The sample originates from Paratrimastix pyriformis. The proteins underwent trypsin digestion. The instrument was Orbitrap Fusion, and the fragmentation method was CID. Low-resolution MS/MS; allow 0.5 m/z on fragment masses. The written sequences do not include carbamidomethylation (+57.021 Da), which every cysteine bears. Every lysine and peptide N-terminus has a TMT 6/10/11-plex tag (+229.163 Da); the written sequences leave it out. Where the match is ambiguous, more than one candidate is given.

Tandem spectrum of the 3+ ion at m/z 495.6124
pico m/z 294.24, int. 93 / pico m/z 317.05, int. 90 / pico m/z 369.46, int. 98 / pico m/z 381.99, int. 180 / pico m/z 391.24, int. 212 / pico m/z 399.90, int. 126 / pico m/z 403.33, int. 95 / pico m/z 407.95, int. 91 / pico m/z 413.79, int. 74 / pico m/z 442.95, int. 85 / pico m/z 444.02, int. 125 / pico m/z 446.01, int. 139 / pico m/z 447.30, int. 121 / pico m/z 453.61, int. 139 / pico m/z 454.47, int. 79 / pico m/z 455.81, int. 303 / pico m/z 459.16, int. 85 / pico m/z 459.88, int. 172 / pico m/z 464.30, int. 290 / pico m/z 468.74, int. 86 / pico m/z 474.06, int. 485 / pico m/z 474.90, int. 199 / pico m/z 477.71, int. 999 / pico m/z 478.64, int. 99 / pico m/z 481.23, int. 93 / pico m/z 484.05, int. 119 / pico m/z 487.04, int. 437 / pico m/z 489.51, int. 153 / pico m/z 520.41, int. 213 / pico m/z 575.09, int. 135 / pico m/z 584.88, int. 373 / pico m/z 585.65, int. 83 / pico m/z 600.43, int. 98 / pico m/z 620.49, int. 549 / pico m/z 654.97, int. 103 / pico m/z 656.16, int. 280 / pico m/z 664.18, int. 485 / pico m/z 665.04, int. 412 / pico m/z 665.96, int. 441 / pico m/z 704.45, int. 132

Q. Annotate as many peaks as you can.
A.
mz,ion
620.49,b(7)++
584.88,b(6)++
455.81,b(4)++
520.41,b(5)++
391.24,b(3)++
446.01,y(4)
575.09,y(5)
294.24,b(1)++ or y(8)-H2O+++
317.05,y(3)
413.79,b(7)+++

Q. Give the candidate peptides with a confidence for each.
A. KGHEEEAAR
Est. probability: 99%
Close rivals: nothing close

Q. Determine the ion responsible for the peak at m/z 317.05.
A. The signal at m/z 317.05 is annotated y(3): the last 3 residues (AAR), charge 1+.

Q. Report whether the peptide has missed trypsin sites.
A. Yes, 1; the enzyme did not cut after K1.

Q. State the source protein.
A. Uncharacterized protein (PAPYR_11871, A0ABQ8U8E3), residues 239 to 247.

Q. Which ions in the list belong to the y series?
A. y3, y4 and y5.